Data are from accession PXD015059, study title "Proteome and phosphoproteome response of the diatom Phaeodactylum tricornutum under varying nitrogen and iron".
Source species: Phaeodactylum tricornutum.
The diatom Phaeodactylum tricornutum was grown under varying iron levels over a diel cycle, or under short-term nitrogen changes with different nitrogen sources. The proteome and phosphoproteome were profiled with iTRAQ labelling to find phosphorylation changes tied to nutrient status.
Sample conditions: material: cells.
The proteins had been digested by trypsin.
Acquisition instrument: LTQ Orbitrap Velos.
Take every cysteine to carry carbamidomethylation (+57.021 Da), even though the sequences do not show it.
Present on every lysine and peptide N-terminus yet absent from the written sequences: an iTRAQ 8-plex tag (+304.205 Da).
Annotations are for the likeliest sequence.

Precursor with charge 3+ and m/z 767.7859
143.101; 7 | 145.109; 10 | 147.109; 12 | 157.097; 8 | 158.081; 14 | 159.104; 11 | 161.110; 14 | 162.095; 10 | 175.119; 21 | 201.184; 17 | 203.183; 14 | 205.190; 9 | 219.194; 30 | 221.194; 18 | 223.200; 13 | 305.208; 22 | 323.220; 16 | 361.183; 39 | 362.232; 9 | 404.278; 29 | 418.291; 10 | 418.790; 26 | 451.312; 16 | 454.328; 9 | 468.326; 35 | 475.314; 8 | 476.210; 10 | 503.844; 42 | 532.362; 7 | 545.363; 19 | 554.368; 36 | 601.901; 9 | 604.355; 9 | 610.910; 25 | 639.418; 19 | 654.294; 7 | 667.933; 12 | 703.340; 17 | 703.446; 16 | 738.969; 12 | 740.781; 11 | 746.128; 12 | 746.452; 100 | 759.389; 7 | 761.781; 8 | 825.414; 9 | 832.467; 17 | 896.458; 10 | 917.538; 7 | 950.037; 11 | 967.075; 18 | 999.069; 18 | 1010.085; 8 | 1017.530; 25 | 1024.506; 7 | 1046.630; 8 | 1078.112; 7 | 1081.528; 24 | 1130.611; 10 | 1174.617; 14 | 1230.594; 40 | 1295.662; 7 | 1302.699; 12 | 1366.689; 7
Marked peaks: 175.119: y1 +R, 825.414: y7, 896.458: y8 +A, 1024.506: y10 +GA, 1081.528: y11 +G, 1295.662: y13 +TL, 1366.689: y14 +A, 404.278: b1 +V, 418.790: b2^2 +K, 468.326: b3^2 +V, 503.844: b4^2 +A, 554.368: b5^2 +T, 610.910: b6^2 +L, 639.418: b7^2 +G, 667.933: b8^2 +G, 703.446: b9^2 +A, 738.969: b10^2 +A, 1017.530: y11-CH4SO, 1130.611: y12-CH4SO, 1302.699: y14-CH4SO, 545.363: b5-H2O^2, 601.901: b6-H2O^2, 746.452: p-CH4SO^3, 761.781: p-H2O^3
Peptide: VKVATLGGAATSIM(+15.99)TTR
Estimated probability: 99%
Precursor error: +0.5 ppm
Matched intensity: 49%
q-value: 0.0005
Taxon: Phaeodactylum tricornutum
Measured neutral mass: 2300.336 Da